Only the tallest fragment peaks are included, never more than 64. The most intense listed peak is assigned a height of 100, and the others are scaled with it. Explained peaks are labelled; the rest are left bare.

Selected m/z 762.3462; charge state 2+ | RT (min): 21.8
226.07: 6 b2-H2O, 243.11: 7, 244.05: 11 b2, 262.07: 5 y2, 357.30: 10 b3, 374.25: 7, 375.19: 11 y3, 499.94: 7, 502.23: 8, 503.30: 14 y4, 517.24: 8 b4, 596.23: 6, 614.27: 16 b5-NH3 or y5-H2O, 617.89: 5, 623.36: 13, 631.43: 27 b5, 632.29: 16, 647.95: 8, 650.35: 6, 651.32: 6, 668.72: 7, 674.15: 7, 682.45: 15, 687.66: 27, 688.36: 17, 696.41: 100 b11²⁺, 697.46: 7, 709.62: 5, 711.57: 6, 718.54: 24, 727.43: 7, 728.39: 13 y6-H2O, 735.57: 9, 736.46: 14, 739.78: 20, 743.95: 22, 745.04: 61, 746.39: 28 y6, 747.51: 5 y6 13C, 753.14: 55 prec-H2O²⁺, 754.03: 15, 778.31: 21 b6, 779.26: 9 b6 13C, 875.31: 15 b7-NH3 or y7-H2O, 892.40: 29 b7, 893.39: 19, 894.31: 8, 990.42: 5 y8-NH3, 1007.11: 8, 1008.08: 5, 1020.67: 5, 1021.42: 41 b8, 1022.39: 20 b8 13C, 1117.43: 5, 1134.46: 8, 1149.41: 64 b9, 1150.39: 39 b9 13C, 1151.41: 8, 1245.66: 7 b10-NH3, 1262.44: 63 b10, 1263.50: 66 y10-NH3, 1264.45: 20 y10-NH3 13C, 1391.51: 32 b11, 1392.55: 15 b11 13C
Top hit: KDLC(cam)NFNEQLEN
Certainty: 99%
PTMs: carbamidomethylation on C4 | Formula: C63H98N18O24S | Calculated monoisotopic mass: 1522.6722 Da | Error: +3.7 ppm | Bonds covered: 10 of 11 | Protein match: CD59 glycoprotein (CD59, P13987) | Taxon: Homo sapiens | Precursor neutral mass: 1522.678 Da | Cleavage: one end was not made by the enzyme

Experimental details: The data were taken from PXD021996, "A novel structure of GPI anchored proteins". Species of origin: Homo sapiens. The protease used was trypsin. Instrument used: LTQ Orbitrap Velos. Fragment masses are of low resolution, good to about 0.5 m/z.